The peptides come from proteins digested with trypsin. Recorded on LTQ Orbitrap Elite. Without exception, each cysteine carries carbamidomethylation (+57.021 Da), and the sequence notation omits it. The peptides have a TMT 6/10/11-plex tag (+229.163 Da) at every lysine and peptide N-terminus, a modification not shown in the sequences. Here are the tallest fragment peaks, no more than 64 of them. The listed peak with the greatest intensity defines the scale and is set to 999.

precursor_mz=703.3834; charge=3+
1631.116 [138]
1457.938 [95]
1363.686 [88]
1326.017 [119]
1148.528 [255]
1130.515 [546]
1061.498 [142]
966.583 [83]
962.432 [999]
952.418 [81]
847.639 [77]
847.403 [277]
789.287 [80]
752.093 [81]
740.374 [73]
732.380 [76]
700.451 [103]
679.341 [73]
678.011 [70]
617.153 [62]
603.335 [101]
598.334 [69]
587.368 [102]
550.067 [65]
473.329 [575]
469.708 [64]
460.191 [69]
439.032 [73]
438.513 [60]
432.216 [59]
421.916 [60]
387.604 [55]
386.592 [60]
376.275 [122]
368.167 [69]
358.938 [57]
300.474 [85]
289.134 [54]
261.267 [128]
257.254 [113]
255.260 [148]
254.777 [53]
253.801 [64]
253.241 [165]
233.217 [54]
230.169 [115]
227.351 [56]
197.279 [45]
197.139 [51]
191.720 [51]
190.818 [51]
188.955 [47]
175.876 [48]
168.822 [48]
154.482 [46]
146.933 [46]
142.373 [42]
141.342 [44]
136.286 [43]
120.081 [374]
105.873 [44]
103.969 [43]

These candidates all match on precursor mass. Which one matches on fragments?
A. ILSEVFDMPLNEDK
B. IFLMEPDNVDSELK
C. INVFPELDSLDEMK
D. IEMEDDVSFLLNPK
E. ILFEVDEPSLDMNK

D; IEMEDDVSFLLNPK. b and y ions matched in the spectrum: 1 for A, 1 for B, 1 for C, 10 for D and 1 for E.

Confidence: 99%
Identified fragments: imm. F = 120.081; tag ion = 230.169; y_1+ = 376.275; y_2+ = 473.329; y_3+ = 587.368; b_3+ = 603.335; y_4+ = 700.451; b_4+ = 732.380; b_5+ = 847.403; b_6+ = 962.432; b_7+ = 1061.498; b_8-H2O+ = 1130.515; b_8+ = 1148.528